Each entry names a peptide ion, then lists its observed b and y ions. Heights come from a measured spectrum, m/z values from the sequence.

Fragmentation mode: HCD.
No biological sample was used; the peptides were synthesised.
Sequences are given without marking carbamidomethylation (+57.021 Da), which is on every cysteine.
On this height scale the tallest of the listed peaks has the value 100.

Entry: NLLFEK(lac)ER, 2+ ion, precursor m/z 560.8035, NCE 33
175.119 22 y1
228.134 45 b2
304.162 5 y2
341.218 26 b3
390.698 1 y5++
504.278 15 y3
633.320 29 y4
780.389 100 y5
893.473 92 y6
1006.557 1 y7

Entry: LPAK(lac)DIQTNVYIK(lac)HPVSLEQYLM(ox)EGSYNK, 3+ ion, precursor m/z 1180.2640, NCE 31
147.113 28 y1
211.144 86 b2
256.129 6 y4++
261.156 57 y2
282.181 15 b3
299.166 14 b5++
424.219 40 y3
482.297 19 b4
527.282 32 b9++
568.273 43 y5
576.817 12 b10++
597.324 100 b5
658.348 29 b11++
697.315 27 y6
710.408 9 b6
814.948 37 b13++
838.467 56 b7
844.351 18 y7
883.478 29 b14++
887.422 84 y15++
939.515 31 b8
955.951 89 y16++
957.435 13 y8
981.538 13 b16++
1056.009 19 y17++
1112.551 23 y18++
1152.626 20 b10
1194.083 55 y19++
1243.617 16 y20++
1300.639 53 y21++
1315.689 14 b11
1348.221 6 b22++
1351.162 23 y22++
1421.738 23 b23++
1428.773 24 b12
1471.734 62 y24++
1529.247 6 y25++
1577.715 6 y13
1628.889 15 b13
1639.818 42 b27++
1773.836 54 y15
1910.895 4 y16

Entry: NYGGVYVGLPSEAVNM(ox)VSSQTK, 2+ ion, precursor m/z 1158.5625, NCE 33
147.113 6 y1
248.160 11 y2
278.114 54 b2
335.135 18 b3
392.156 49 b4
491.225 30 b5
550.283 37 y5
649.352 16 y6
654.288 17 b6
697.335 6 y13++
796.387 8 y7
910.430 20 y8
1009.498 11 y9
1080.535 11 y10
1236.589 6 b12
1393.663 100 y13
1563.768 36 y15
1662.837 10 y16

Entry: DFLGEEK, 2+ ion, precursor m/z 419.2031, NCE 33
147.113 38 y1
263.103 34 b2
276.155 49 y2
405.198 9 y3
462.219 100 y4
575.304 90 y5

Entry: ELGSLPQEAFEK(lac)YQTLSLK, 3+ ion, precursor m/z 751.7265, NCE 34
147.113 35 y1
243.134 20 b2
260.197 17 y2
300.155 5 b3
347.229 58 y3
387.187 9 b4
460.313 27 y4
500.271 12 b5
526.803 7 y8++
561.361 47 y5
591.324 12 y9++
689.419 39 y6
725.383 6 b7
852.483 100 y7
854.425 9 b8
877.454 18 y14++
925.463 11 b9
1052.599 62 y8
1181.641 43 y9
1328.710 31 y10
1399.747 16 y11
1528.789 18 y12

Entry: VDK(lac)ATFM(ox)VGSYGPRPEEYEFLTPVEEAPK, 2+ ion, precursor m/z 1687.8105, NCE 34
147.113 19 y1
244.166 100 y2
315.203 44 y3
415.219 33 b3
444.245 20 y4
573.288 25 y5
769.409 73 y7

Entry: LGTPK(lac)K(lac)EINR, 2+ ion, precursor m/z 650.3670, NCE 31
171.113 14 b2
175.119 28 y1
272.160 16 b3
289.162 8 y2
369.213 1 b4
402.246 4 y3
466.264 7 y6++
506.290 5 b8++
514.790 100 y7++
531.289 6 y4
563.311 1 b9++
731.405 19 y5
898.488 1 b7
931.521 7 y6
1028.573 34 y7
1129.621 6 y8
1186.643 5 y9

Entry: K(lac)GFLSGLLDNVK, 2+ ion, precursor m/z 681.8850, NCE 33
147.113 11 y1
246.181 4 y2
258.145 44 b2
360.224 13 y3
405.213 100 b3
475.251 16 y4
518.297 5 b4
588.335 15 y5
605.329 2 b5
662.351 1 b6
701.419 5 y6
758.441 29 y7
775.435 3 b7
845.473 68 y8
888.519 1 b8
958.557 35 y9
1003.546 1 b9
1105.625 19 y10
1117.589 1 b10
1162.647 25 y11